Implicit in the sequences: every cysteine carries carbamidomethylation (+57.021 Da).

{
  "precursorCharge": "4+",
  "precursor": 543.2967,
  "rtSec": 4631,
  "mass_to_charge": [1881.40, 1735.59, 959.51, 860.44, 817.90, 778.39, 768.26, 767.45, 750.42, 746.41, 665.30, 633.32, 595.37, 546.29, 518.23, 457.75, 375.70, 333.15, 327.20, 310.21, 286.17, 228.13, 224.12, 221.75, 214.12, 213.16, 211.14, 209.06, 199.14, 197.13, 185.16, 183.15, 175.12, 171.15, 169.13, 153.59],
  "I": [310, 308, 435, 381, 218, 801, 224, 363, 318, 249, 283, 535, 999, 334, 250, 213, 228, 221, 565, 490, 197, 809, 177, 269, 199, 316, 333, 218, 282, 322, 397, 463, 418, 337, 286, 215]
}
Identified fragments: 175.12 is y1 +R; 546.29 is y4 +PHH; 633.32 is y5 +S; 746.41 is y6 +L; 860.44 is y7 +N; 959.51 is y8 +V
What it could be:
1. QTADGSNLILVVVNLSPHHR | 90%
Mods: none
Molecular formula: C94H156N30O29
Calculated monoisotopic mass: 2169.1654 Da
Protein match: Alpha-1,4-glucan:maltose-1-phosphate maltosyltransferase (glgE, A0A0K2GI06)
Location: 577-596
Species: Nitrospira moscoviensis
Measured neutral mass: 2169.158 Da
Order taken from the database: Q1-V12, P17-H19

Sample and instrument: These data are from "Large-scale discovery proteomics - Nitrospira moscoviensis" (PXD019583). organism=Nitrospira moscoviensis. Experimental condition: run type: fraction series; strain: M-1; genome: NZ_CP011801.1; material: cells; medium: NOB mineral salts medium with nitrite; setting: membrane bioreactor, steady state; extract: soluble protein fraction, high pH reversed-phase fractionated; fraction: high pH fraction 8. For digestion, trypsin was used. Instrument of acquisition: Q Exactive.